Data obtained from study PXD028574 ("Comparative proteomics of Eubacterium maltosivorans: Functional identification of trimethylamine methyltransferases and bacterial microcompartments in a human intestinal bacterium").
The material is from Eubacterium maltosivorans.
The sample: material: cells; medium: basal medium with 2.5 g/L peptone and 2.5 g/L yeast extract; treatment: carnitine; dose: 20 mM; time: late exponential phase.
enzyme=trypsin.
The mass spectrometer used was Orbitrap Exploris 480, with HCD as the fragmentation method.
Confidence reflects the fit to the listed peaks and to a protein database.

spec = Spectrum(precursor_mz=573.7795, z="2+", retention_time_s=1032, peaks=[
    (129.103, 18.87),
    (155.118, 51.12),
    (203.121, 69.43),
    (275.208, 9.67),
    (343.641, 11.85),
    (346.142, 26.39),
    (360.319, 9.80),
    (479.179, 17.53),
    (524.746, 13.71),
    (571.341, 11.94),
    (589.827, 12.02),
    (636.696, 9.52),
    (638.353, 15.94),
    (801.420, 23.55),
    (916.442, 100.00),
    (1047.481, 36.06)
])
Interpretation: VMDYEAYKK, probability 99%
PTMs: none; Chemical formula: C52H79N11O16S; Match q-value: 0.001; Protein: Pyruvate:ferredoxin oxidoreductase (nifJ, A0A4P9C5U9); Location: 185-193; Organism: Eubacterium maltosivorans; Measured neutral mass: 1145.544 Da; Peptide ends: one end was not made by the enzyme; Stretches of unproven order: E5-Y7
Interpreted peaks: 916.442 y7; 203.121 a2; 1047.481 y8; 346.142 b3; 801.420 y6; 129.103 y1-H2O; 479.179 int. DYEA; 638.353 y5; 275.208 y2